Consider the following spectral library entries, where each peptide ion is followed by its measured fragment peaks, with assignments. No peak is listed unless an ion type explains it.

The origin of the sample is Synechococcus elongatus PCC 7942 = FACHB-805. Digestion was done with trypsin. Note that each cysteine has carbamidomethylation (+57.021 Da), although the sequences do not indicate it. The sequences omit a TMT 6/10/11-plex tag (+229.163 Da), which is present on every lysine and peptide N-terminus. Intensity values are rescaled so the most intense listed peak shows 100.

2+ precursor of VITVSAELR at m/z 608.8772
[158.093, 17] (y1-NH3), [175.119, 64] (y1), [230.170, 100] (whole tag), [271.177, 10] (y2-NH3), [288.119, 6] (int(SAE)), [288.203, 70] (y2), [301.244, 30] (a1), [329.239, 39] (b1)
[442.323, 20] (b2), [543.371, 20] (b3), [642.439, 14] (b4), [674.383, 6] (y6), [711.459, 12] (b5-H2O), [729.471, 19] (b5), [775.431, 19] (y7), [782.498, 11] (b6-H2O)
[800.509, 14] (b6), [888.515, 38] (y8), [929.550, 31] (b7)
Confidence in the match: 99%

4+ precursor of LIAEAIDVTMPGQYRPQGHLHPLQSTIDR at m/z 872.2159
[110.072, 67] (imm(H)), [175.119, 88] (y1), [230.170, 67] (whole tag), [343.254, 23] (b1), [456.338, 20] (b2), [524.781, 12] (y9-H2O²⁺), [527.376, 27] (b3), [591.310, 13] (y5)
[656.419, 57] (b4), [719.368, 17] (y6), [727.456, 85] (b5), [832.453, 16] (y7), [840.540, 26] (b6), [929.505, 100] (y8), [955.567, 80] (b7), [1054.636, 18] (b8)
[1066.563, 12] (y9), [1100.573, 74] (y19²⁺), [1137.671, 15] (b9-H2O), [1154.114, 19] (b19²⁺), [1216.615, 25] (y21²⁺)
Confidence in the match: 99%

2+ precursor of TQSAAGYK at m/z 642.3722
[230.170, 100] (whole tag), [303.223, 11] (a1), [331.218, 23] (b1), [376.276, 27] (y1), [459.277, 17] (b2), [518.313, 5] (a3), [539.339, 10] (y2), [546.308, 17] (b3)
[589.349, 9] (a4), [596.361, 26] (y3), [617.346, 22] (b4), [633.366, 12] (p-H2O²⁺), [667.398, 22] (y4), [688.383, 17] (b5), [738.435, 13] (y5), [745.404, 15] (b6)
[825.467, 21] (y6), [880.473, 8] (a7), [908.469, 9] (b7), [936.497, 6] (y7-NH3), [953.526, 13] (y7)
Confidence in the match: 99%

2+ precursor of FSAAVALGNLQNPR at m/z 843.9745
[112.087, 7] (imm(R-NH3)), [120.081, 8] (imm(F)), [158.092, 8] (y1-NH3), [175.119, 35] (y1), [230.170, 100] (whole tag), [255.145, 19] (y2-NH3), [272.172, 17] (y2), [349.244, 20] (a1)
[369.189, 10] (y3-NH3), [377.239, 22] (b1), [464.271, 15] (b2), [507.314, 7] (a3), [535.308, 19] (b3), [606.345, 29] (b4), [705.413, 22] (b5), [776.451, 23] (b6)
[798.420, 9] (y7), [889.540, 8] (b7), [911.507, 8] (y8), [946.559, 5] (b8), [982.544, 19] (y9), [1060.597, 9] (b9), [1081.614, 13] (y10), [1152.647, 13] (y11)
[1223.688, 11] (y12), [1310.720, 24] (y13)
Confidence in the match: 99%